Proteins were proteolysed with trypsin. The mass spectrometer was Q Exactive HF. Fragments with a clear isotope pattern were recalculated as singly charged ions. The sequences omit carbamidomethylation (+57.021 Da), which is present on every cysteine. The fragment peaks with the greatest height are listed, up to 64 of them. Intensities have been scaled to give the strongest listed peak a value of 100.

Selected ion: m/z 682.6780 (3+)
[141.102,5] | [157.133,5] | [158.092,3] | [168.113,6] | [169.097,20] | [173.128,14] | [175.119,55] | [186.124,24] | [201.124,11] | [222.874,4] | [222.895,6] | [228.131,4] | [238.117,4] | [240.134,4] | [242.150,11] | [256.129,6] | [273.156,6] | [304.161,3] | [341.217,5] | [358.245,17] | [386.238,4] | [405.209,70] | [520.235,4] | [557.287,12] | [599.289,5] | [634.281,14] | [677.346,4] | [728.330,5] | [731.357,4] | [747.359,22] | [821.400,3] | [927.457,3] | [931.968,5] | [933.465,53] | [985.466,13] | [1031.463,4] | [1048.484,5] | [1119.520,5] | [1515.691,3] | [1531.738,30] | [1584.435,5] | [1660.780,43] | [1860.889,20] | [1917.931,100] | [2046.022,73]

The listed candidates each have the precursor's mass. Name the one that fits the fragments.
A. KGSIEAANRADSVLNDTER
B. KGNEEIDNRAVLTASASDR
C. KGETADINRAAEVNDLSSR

Answer: A
How many b and y ions match? 18 for A, 4 for B and 4 for C.

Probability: 0.99
Fragment matches:
- y1, 175.119
- y2, 304.161
- y3, 405.209
- y4, 520.235
- y5, 634.281
- y6, 747.359
- y8, 933.465
- y9, 1048.484
- y10, 1119.520
- y14, 1531.738
- y15, 1660.780
- y17, 1860.889
- y18, 1917.931
- b2, 186.124
- b3, 273.156
- b4, 386.238
- b11²⁺, 557.287
- b16²⁺, 821.400
- y1-NH3, 158.092
- y9-NH3, 1031.463
- b2-H2O, 168.113
- b2-NH3, 169.097
- b3-NH3, 256.129
- b18-H2O²⁺, 927.457
- a4, 358.245
- parent, 2046.022
- internal SI-CO, 173.128
- internal SI, 201.124